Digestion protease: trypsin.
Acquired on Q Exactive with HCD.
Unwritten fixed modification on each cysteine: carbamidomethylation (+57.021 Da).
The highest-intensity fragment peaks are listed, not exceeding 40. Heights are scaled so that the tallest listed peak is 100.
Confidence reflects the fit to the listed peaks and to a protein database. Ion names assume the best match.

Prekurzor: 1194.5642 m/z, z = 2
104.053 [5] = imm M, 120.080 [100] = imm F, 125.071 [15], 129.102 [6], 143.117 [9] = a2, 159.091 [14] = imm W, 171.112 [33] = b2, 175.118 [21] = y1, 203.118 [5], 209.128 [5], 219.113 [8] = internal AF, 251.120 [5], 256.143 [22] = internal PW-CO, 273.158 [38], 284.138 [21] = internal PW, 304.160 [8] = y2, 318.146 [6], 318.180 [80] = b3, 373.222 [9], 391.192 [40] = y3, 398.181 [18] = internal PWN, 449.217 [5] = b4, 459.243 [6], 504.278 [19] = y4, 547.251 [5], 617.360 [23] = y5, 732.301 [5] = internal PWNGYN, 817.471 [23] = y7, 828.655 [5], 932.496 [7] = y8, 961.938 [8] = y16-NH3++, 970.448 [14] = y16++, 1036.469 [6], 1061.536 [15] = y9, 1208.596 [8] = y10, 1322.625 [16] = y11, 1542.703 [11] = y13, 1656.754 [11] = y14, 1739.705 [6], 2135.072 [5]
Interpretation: VAFMPWNGYNFEDSILLSER [99%]
PTMs: none; Chemical formula: C110H158N26O32S; Theoretical neutral mass: 2387.1256 Da; Neutral mass: 2387.114 Da; Order not fixed by the main ion series: V1-A2, P5-W6, G8-Y9, S14-I15